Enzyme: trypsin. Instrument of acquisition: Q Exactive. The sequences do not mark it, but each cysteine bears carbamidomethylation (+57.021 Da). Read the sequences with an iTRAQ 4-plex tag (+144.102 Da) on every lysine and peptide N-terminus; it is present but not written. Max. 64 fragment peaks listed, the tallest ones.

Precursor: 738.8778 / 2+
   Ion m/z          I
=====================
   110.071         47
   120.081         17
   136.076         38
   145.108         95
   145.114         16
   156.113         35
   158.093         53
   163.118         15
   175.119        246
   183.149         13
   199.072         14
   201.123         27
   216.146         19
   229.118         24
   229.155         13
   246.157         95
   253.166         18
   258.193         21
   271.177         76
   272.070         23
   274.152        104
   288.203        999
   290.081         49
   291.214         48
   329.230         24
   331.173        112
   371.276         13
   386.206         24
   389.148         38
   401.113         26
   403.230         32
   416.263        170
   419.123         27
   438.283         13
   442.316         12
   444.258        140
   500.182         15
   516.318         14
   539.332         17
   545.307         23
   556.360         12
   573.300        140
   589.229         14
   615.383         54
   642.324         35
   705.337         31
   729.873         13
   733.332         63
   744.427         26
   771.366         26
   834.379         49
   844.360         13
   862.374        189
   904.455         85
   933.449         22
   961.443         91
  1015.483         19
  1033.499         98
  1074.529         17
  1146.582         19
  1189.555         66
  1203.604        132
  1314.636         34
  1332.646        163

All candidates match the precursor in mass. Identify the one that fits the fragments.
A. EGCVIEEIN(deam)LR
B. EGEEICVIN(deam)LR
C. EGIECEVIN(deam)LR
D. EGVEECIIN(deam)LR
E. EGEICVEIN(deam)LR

(C)

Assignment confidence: 99%
Ion assignments: intact tag = 145.108, y1-NH3+ = 158.093, y1+ = 175.119, int(EV-CO) = 201.123, int(EV) = 229.118, a1+ = 246.157, y2-NH3+ = 271.177, int(EC-H2O) = 272.070, b1+ = 274.152, y2+ = 288.203, int(EC) = 290.081, b2+ = 331.173, y3-NH3+ = 386.206, int(CEV) = 389.148, int(ECE-H2O) = 401.113, y3+ = 403.230, a3+ = 416.263, int(ECE) = 419.123, b3+ = 444.258, y4+ = 516.318, a4+ = 545.307, b4+ = 573.300, y5+ = 615.383, a5+ = 705.337, precursor-H2O++ = 729.873, b5+ = 733.332, y6+ = 744.427, a6+ = 834.379, b6-H2O+ = 844.360, b6+ = 862.374, y7+ = 904.455, a7+ = 933.449, b7+ = 961.443, y8-H2O+ = 1015.483, y8+ = 1033.499, b8+ = 1074.529, y9+ = 1146.582, b9+ = 1189.555, y10+ = 1203.604